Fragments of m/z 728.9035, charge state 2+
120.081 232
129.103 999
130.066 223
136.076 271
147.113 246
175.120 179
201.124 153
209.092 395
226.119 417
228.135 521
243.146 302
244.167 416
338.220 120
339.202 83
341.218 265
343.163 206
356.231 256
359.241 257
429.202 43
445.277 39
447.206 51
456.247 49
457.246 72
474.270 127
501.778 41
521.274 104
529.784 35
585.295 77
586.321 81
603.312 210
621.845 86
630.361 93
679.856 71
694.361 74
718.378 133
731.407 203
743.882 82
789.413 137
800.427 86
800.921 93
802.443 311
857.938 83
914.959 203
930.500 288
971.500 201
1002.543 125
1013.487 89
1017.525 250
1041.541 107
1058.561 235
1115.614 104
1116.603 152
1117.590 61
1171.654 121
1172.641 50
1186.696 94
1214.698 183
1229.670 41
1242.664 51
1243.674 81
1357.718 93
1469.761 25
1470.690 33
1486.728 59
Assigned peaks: {"129.10": "y1-H2O", "147.11": "y1", "228.14": "b2", "341.22": "b3", "445.28": "y4", "718.38": "y7", "789.41": "y8", "1017.53": "y10", "1116.60": "y11", "1229.67": "y12"}
Shortlist:
1. LNLVDLAGSENALK, 0.99
Mods: none; Formula: C63H109N17O22; Monoisotopic mass: 1455.7933 Da; Precursor error: -0.6 ppm; Intensity explained: 26%; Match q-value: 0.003; Protein match: Kinesin-5 (PF3D7_0317500, O77382); Protein's organism: Plasmodium falciparum
Likely interfering peptide: NKLNDLEDALQQAKEDLAR, charge 3, m/z 728.71; its peaks: y1 175.12, b2 243.15, b3 356.23, y3 359.24, y4 474.27, y5 603.31, y6 731.41, y7 802.44, y8 930.50, b9 1013.49, y9 1058.56, y12 1357.72

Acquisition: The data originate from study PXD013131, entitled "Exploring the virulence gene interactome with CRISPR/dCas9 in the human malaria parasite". The sample was prepared from Plasmodium falciparum 3D7. Recorded for this sample: strain: 3D7. The digest was prepared with trypsin. MS instrument: Q Exactive HF-X | fragmentation: HCD.